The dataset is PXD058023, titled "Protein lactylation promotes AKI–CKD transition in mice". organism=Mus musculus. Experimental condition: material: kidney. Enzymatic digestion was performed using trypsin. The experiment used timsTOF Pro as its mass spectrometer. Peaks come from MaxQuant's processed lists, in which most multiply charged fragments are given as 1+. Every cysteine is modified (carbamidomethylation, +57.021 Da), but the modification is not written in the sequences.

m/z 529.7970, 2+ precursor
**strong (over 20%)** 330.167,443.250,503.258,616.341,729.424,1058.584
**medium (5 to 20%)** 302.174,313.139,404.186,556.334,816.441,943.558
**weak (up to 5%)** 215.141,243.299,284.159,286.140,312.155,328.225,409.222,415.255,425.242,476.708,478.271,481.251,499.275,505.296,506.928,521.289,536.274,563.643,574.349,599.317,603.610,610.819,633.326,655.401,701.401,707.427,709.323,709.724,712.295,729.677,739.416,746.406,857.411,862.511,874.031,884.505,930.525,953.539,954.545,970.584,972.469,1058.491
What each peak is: a_2 (302.174) | b_2-H2O (312.155) | b_2-NH3 (313.139) | internal K[+86.0368]I (328.225) | b_2 (330.167) | y_3 (404.186) | a_3 (415.255) | b_3-H2O (425.242) | b_3 (443.250) | y_4 (503.258) | b_4 (556.334) | y_5-NH3 (599.317) | y_5 (616.341) | b_5 (655.401) | y_6 (729.424) | y_7 (943.558) | precursor (1058.584)
First choice: DK[+86.0368]IIVNDR
Confidence: fairly confident
Calculated mass: 1057.5768 Da; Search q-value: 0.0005; Source protein: RNA-splicing ligase RtcB homolog (Rtcb, Q99LF4); Residues: 284-291; Protein's organism: Mus musculus